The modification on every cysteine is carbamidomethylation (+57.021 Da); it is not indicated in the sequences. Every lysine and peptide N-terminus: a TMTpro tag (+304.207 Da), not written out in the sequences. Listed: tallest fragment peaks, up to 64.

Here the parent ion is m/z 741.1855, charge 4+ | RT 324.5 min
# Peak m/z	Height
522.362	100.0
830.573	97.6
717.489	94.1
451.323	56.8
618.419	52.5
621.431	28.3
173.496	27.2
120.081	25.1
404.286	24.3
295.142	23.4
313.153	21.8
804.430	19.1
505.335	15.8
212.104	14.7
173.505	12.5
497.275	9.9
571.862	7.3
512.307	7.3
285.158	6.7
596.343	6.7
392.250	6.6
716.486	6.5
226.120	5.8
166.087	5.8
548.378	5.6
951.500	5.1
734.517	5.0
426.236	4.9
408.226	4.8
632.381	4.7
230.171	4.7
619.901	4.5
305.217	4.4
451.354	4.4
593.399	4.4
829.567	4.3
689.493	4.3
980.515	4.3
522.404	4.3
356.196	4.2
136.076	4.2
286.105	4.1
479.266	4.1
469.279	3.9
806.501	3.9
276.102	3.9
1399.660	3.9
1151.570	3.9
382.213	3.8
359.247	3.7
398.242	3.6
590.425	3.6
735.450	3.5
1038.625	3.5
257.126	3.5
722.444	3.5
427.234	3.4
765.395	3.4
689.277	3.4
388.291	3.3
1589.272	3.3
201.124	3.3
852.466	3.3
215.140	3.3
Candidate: SLLVIPNTLAVNAAQDSTDLVAK, fairly confident
Elemental formula: C119[13C]14H227N29[15N]4O41
Error: +2.9 ppm
Share of listed intensity explained: 69%
Bond coverage: 9 of 22
Source protein: T-complex protein 1 subunit alpha (Tcp1, P11983)
Species: Mus musculus
Observed mass: 2960.713 Da
Ion assignments: 522.362 y2, 830.573 b5, 717.489 b4, 451.323 y1, 618.419 b3, 621.431 y3, 295.142 int PNT-H2O, 313.153 int PNT, 505.335 b2, 212.104 int PN, 497.275 int PNTLA, 285.158 int AVN, 596.343 int PNTLAV, 392.250 b1, 734.517 y4, 426.236 int IPNT, 305.217 intact tag, 689.493 a4, 356.196 int AVNA, 359.247 y4-NH3++, 398.242 int LAVN, 590.425 a3, 257.126 int NAA, 215.140 int TL

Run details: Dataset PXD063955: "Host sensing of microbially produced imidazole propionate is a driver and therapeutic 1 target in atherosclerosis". Species of origin: Mus musculus. The peptides result from digestion with trypsin. Spectra from Orbitrap Fusion, fragmentation method HCD.